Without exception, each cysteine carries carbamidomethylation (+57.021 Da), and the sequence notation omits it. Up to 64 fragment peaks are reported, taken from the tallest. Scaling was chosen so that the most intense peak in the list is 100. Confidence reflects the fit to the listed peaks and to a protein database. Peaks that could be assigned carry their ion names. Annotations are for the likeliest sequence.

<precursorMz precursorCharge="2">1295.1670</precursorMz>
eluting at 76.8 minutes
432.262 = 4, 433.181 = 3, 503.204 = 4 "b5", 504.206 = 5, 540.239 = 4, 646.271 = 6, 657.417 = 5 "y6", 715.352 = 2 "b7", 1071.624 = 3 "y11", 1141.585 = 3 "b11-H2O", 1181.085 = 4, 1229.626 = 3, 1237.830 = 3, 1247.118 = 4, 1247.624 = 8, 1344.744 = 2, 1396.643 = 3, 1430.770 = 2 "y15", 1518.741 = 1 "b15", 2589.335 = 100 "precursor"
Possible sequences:
1) ATTNDIVETTISNASGANTALLNLGK - 0.60
2) other - 0.40

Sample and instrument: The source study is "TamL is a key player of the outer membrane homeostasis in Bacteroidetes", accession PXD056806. Sampled organism(s): Flavobacterium johnsoniae. The study asks what the TamA-like lipoprotein TamL does in the Bacteroidota Flavobacterium johnsoniae, using an IPTG-controlled TamL depletion strain. Cells were grown with IPTG (TamL expressed) or without it (TamL depleted), and outer membrane fractions and outer membrane vesicles were compared by label-free proteomics, with lipidomics and pull-downs as further analyses. Conditions of this sample: medium: CYE medium. The digestion used trypsin. Spectra were acquired on timsTOF Pro.